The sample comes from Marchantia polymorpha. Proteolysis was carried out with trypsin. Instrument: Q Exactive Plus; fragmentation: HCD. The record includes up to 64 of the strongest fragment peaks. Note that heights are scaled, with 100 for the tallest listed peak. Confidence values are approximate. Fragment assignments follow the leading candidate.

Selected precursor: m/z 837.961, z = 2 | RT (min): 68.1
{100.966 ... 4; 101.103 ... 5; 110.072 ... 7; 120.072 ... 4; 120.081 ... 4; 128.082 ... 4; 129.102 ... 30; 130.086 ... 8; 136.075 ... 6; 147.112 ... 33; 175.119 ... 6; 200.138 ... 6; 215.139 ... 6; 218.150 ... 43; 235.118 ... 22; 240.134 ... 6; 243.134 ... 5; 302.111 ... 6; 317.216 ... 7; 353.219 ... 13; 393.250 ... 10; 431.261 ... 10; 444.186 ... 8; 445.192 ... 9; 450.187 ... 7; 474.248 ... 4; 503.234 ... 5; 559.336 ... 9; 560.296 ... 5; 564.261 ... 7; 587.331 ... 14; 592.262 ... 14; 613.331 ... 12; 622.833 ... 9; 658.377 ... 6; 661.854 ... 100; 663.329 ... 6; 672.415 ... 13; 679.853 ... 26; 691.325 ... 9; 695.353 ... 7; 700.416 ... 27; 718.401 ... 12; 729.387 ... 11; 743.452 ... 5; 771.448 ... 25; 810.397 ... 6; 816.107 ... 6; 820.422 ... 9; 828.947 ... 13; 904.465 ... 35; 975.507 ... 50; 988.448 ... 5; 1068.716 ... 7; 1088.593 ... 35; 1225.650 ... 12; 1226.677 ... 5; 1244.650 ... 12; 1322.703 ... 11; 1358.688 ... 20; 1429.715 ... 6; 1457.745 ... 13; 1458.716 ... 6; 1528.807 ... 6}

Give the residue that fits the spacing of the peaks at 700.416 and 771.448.
Observed 71.032, residue mass 71.037, matched to alanine (A).

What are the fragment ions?
immonium H	110.072
y1-H2O+	129.102
y1-NH3+	130.086
y1+	147.112
y2-H2O+	200.138
int. IE-CO	215.139
y2+	218.150
int. PH	235.118
b2+	240.134
int. IE	243.134
y3+	317.216
b3+	353.219
y4+	431.261
a5+	559.336
y5+	560.296
b5+	587.331
y12++	613.331
b12++	622.833
y13++	661.854
a6+	672.415
b13++	679.853
b6+	700.416
y14++	718.401
b14++	729.387
a7+	743.452
b7+	771.448
precursor-H2O++	828.947
y9+	904.465
y10+	975.507
y11+	1088.593
y12+	1225.650
b12+	1244.650
y13+	1322.703
b13+	1358.688
b15+	1528.807

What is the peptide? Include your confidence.
[-17.0265]-QKLPHLAGSSIENVAK
Estimated confidence: confident, 99%

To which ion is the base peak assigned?
The ion y13++ gives the peak at m/z 661.854; it corresponds to the last 13 residues (PHLAGSSIENVAK), charge 2+.

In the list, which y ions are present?
y1, y2, y3, y4, y5, y9, y10, y11, y12, y13 and y14.

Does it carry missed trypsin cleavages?
The enzyme failed to cut after K2, giving a count of 1.